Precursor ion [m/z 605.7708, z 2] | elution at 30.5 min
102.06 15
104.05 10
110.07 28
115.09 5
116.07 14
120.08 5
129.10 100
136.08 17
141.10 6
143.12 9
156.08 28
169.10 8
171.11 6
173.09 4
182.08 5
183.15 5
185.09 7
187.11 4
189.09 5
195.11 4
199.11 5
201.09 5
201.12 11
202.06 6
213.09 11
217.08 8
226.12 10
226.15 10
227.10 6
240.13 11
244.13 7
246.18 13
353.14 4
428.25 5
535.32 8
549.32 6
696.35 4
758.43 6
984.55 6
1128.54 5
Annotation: 156.08 y1, 102.06 imm. E, 104.05 imm. M, 110.07 imm. H
Leading candidate: DDMEKIWHH (prob. 0.60) / none of these (prob. 0.40)
Precursor neutral mass: 1209.527 Da

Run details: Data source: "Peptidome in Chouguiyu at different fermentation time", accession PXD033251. Biological source: Siniperca chuatsi. The study profiles the peptidome of Chouguiyu, a traditional fermented mandarin fish, after 0, 4 and 8 days of fermentation, with three samples per time point. It aims to identify ACE inhibitory peptides, their precursor proteins, and the microbes whose proteases may form them. Sample details: material: fermented fish (Chouguiyu); treatment: spontaneous fermentation; time: 8 days fermentation; extract: peptide extract (0.01 M HCl, ethanol deproteinised). These are peptides measured without any protease digest. MS instrument: Q Exactive HF | fragmentation: HCD.